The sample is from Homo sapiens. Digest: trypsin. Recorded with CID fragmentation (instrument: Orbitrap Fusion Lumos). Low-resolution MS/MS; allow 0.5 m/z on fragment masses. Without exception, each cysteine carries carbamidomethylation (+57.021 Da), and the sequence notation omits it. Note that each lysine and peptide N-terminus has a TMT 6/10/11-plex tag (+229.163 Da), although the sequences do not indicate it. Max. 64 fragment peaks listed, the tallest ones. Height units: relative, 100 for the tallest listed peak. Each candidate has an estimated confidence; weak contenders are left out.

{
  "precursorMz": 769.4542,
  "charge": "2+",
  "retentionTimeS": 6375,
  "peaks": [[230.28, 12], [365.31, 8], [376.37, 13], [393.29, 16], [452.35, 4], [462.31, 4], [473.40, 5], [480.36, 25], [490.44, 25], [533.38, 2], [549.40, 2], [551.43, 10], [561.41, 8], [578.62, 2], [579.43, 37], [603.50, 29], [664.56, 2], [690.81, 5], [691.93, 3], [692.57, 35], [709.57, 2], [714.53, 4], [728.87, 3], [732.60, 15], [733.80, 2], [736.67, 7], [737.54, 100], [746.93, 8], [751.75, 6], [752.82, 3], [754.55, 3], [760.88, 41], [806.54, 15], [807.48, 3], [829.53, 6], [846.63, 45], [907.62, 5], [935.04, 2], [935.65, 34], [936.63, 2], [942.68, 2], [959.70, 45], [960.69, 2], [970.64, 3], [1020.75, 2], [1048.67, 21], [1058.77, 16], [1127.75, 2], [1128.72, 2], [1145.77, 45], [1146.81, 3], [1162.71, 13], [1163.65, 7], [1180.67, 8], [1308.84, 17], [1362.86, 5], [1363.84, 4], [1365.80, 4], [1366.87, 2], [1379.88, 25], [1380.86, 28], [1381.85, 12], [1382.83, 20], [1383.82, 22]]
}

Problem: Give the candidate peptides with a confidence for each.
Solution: YSVINEINK
Assignment confidence: high
Runners-up: -

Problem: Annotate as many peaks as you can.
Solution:
959.70: y6
846.63: y5
1145.77: y8
760.88: p-18^2
579.43: b3
692.57: b4
935.65: b6
603.50: y3
490.44: y2
480.36: b2
1048.67: b7
1058.77: y7
393.29: b1
732.60: y4
806.54: b5
376.37: y1
1162.71: b8
551.43: a3
561.41: b3-18
365.31: a1
1163.65: b8 M+1
829.53: y5-17
473.40: y2-17
907.62: a6
452.35: a2
714.53: y4-18
462.31: b2-18
807.48: b5 M+1
1146.81: y8 M+1
942.68: y6-17
1127.75: y8-18
936.63: b6 M+1
1020.75: a7
733.80: y4 M+1
960.69: y6 M+1
664.56: a4

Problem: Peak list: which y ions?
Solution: y1, y2, y3, y4, y5, y6, y7 and y8.

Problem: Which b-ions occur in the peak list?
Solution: b1, b2, b3, b4, b5, b6, b7 and b8.